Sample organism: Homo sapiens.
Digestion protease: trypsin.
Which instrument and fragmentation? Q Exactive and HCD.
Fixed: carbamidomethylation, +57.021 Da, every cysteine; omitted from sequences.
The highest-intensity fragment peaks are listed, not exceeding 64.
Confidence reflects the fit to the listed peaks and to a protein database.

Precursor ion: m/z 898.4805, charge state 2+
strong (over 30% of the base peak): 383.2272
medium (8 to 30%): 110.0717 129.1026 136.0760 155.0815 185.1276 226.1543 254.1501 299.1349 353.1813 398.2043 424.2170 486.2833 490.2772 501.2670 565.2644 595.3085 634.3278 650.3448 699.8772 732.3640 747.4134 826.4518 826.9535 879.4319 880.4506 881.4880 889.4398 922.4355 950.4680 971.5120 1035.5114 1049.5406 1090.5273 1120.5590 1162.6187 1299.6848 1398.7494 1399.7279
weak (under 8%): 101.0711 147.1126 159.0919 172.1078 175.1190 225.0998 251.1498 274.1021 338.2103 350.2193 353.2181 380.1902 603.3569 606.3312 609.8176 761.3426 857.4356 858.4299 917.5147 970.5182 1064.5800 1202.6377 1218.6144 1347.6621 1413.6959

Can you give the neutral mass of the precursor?
1794.946 Da, from (m/z − 1.00728) × 2.

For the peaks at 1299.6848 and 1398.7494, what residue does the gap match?
Gap of 99.0646 observed, consistent with residue mass 99.0684 for valine (V).

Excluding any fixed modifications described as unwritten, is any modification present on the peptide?
Yes, this peptide carries a heavy SILAC label on R17.

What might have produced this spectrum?
GSPGVVHLVAFHPDPTR[Label:13C(6)15N(4)] (almost certain)

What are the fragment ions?
185.13 [y1], 383.23 [y3], 595.31 [y5], 732.36 [y6], 879.43 [y7], 950.47 [y8], 1049.54 [y9], 1162.62 [y10], 1299.68 [y11], 650.34 [y11++], 1398.75 [y12], 699.88 [y12++], 826.45 [y15++], 299.13 [b4], 398.20 [b5], 634.33 [b7], 747.41 [b8], 917.51 [b10], 1064.58 [b11], 380.19 [b5-H2O], 606.33 [a7], 155.08 [PG internal], 251.15 [HL internal], 254.15 [PGV internal], 350.22 [VHL internal], 353.22 [PGVV internal], 490.28 [PGVVH internal], 603.36 [PGVVHL internal], 110.07 [imm(H)], 826.95 [y15++ isotope]